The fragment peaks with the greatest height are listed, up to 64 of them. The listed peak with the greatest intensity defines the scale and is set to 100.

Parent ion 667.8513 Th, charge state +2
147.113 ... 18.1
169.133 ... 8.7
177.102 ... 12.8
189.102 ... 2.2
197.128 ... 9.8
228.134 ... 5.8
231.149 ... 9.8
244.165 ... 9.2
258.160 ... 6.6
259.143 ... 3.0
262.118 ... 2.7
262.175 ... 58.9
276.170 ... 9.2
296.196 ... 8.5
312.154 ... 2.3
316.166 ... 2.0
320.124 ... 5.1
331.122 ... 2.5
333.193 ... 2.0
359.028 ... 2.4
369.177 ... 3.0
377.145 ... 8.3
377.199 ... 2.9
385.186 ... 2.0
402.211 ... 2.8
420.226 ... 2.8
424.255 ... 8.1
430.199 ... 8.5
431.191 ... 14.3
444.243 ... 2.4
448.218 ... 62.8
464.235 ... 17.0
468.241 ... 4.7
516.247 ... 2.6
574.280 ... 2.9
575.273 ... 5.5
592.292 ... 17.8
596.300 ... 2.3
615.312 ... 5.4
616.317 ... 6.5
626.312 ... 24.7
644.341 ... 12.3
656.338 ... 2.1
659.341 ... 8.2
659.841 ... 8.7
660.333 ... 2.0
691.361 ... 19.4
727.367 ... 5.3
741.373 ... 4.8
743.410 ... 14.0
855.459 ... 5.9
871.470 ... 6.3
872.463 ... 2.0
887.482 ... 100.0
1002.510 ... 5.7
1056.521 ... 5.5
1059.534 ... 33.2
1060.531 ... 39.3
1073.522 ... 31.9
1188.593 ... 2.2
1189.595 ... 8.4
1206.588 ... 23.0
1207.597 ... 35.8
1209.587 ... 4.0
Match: unidentified

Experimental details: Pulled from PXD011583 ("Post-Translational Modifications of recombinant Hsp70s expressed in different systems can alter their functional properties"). Experimental condition: extract: in-gel trypsin digest. Acquisition was done on Q Exactive.